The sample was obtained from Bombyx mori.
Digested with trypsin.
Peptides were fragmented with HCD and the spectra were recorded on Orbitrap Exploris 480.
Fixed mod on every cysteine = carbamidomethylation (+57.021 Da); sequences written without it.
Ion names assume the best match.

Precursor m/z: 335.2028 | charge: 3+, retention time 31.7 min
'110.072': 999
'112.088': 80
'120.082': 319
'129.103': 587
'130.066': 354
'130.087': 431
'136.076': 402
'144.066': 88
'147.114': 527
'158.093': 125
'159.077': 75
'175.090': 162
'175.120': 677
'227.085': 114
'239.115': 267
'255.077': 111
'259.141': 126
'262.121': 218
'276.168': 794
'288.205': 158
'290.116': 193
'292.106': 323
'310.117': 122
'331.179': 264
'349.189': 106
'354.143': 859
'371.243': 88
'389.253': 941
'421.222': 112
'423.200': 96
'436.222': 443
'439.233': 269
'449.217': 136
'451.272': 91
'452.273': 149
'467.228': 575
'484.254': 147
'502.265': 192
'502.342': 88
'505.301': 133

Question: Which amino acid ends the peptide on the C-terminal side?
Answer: Arginine [R].

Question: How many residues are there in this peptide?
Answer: Residues: 9.

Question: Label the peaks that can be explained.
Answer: 175.120 y_1 | 276.168 y_2 | 389.253 y_3 | 502.342 y_4 | 502.265 b_5 | 158.093 y_1-NH3 | 259.141 y_2-NH3 | 371.243 y_3-H2O | 120.082 b_2-H2O(2+) | 484.254 b_5-H2O | 112.088 imm R-NH3

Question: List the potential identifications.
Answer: KQTGSLLTR, probability 0.99

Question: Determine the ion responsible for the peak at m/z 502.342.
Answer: m/z 502.342 represents y_4, namely the last 4 residues (LLTR), charge 1+.

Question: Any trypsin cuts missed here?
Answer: The enzyme failed to cut after K1, giving a count of 1.

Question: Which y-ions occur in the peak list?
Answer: y1, y2, y3 and y4.